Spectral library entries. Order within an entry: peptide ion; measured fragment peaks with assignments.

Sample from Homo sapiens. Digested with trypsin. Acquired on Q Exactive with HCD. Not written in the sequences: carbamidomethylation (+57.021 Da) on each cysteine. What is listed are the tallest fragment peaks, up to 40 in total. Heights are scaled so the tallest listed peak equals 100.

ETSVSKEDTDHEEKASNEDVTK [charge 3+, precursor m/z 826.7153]
820.7075 100 = precursor-18^3,
1031.4659 53 = y18^2,
693.8303 47 = y12^2,
248.1611 33 = y2,
300.1200 26 = b3-18,
863.4130 25 = y8,
129.1028 24 = y1-18,
815.0380 24,
1124.5184 19 = y20^2,
923.9032 16 = y16^2,
750.0135 16 = y20^3,
347.2299 16 = y3,
147.1133 16 = y1,
1120.5488 16 = y10,
1092.4725 15 = b10,
987.9509 15 = y17^2,
679.7903 13 = b12^2,
792.3752 13 = y7,
783.6956 13 = y21^3,
801.8684 13 = y14^2,
814.7059 12,
991.5090 12 = y9,
318.1306 12 = b3,
213.0877 11 = b2-18,
185.0927 11,
659.3517 10,
1066.4518 10 = b19^2,
231.0983 10 = b2,
1074.4591 10 = b10-18,
130.0869 9 = y1-17,
808.3609 9 = b14^2,
399.1886 9 = b4-18,
859.3838 9 = y15^2,
203.1034 9 = a2,
1057.4471 9 = b19-18^2,
216.1348 9 = int(SK),
1081.0004 8 = y19^2,
744.3050 8,
1115.9982 8,
371.1945 8
Match confidence: very high

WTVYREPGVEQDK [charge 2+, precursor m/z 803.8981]
129.1028 100 = y1-18,
147.1133 94 = y1,
795.3907 89 = precursor-17^2,
262.1407 83 = y2,
1217.5996 75 = b10,
772.3863 68 = y7,
1088.5562 61 = b9,
835.4116 61 = b6,
159.0922 59 = Imm-W,
794.8962 56 = precursor-18^2,
1460.6882 49 = b12,
390.1993 43 = y3,
519.2422 41 = y4,
201.0339 41,
270.1246 39 = b2-18,
373.1722 39 = y3-17,
288.1351 38 = b2,
130.0869 38 = y1-17,
1345.6592 35 = b11,
1220.5963 30 = y10,
660.3357 30 = y11^2,
175.1195 29,
501.2317 28 = y4-18,
1319.6633 28 = y11,
369.1937 27 = b3-18,
372.1887 27 = y3-18,
710.8589 25 = y12^2,
260.1402 23 = a2,
130.0657 22,
260.1975 22,
1060.5630 22 = a9,
807.4165 21 = a6,
1478.7032 20,
136.0761 20 = Imm-Y,
786.3849 19,
706.3705 19 = b5,
185.1294 17,
303.2163 16,
226.1190 16,
667.8113 16
Match confidence: very high

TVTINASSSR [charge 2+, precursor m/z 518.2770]
173.1292 100 = a2,
835.4299 92 = y8,
621.2974 65 = y6,
201.1243 50 = b2,
129.1029 49,
244.1665 37,
187.0908 35,
322.1885 31,
187.1449 28 = int(TI-28),
175.1197 27 = y1,
235.0941 26,
644.3277 25,
772.3859 25,
734.3815 24 = y7,
714.3072 24,
147.1135 20,
136.0763 19,
755.3610 16,
507.2548 15 = y5,
215.1397 14 = int(TI),
436.2167 14 = y4,
299.0628 14,
302.1719 14 = b3,
425.2141 13,
284.1613 11 = b3-18,
903.4280 10,
795.3575 10,
130.0870 10,
377.6914 9,
263.0892 9,
142.0692 9,
229.1191 8,
315.2042 8,
807.3711 7,
509.2719 7 = precursor-18^2,
357.2509 7,
754.3760 7,
861.3705 7,
226.1559 7,
509.7361 6
Match confidence: very high

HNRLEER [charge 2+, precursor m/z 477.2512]
468.7378 100 = precursor-17^2,
304.1624 85 = y2,
175.1196 73 = y1,
129.1028 53,
650.3400 42 = b5,
779.3807 29 = b6,
173.1290 25,
447.2355 20,
799.4114 17 = y6-17,
159.0769 17,
460.2249 15,
797.3943 15,
546.2890 13 = y4,
178.0538 12,
147.1130 11,
252.1097 11 = b2,
622.3427 10 = a5,
408.2115 10 = b3,
252.1459 9 = b4-18^2,
378.4838 9,
408.7205 9 = y6^2,
187.0719 9,
130.0867 9,
183.1497 8,
633.3119 5 = b5-17,
751.3854 5 = a6,
459.7323 5,
430.7690 5,
267.5723 5,
156.0773 5,
239.0956 4,
756.4018 4,
268.5695 4,
391.1880 4 = b3-17,
796.4102 4,
185.1657 4,
376.1970 4,
521.2953 4 = b4,
594.2921 4,
179.0490 4
Match confidence: very high